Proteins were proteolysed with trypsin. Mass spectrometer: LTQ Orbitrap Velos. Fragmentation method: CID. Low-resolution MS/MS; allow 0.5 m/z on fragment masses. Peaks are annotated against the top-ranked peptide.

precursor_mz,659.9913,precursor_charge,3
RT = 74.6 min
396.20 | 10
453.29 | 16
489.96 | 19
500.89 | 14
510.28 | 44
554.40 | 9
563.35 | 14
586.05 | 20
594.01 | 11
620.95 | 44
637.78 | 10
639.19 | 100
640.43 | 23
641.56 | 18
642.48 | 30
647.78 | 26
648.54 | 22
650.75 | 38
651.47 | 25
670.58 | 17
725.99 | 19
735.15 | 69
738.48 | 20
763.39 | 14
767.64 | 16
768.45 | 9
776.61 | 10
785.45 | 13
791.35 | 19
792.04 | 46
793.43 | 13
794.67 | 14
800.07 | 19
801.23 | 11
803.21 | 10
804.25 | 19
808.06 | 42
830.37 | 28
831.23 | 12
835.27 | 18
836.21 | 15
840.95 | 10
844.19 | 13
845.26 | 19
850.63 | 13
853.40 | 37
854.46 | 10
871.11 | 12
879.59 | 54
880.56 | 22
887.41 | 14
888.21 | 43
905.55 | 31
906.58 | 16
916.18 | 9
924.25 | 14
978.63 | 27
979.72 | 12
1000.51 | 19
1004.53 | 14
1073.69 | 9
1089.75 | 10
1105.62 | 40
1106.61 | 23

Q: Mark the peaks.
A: 453.29 y3; 510.28 y4; 639.19 y5; 738.48 y6; 853.40 y7; 1000.51 y8; 586.05 y10^2; 804.25 y14^2; 879.59 b9; 978.63 b10; 489.96 b10^2; 563.35 b11^2; 620.95 b12^2; 670.58 b13^2; 735.15 b14^2; 763.39 b15^2; 554.40 b6-H2O or b11-H2O^2; 854.46 y7 isotope; 880.56 b9 isotope; 979.72 b10 isotope

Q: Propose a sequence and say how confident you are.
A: TGNVLSHVAVFDVEGYDR
Assignment confidence: 99%
Close rivals: none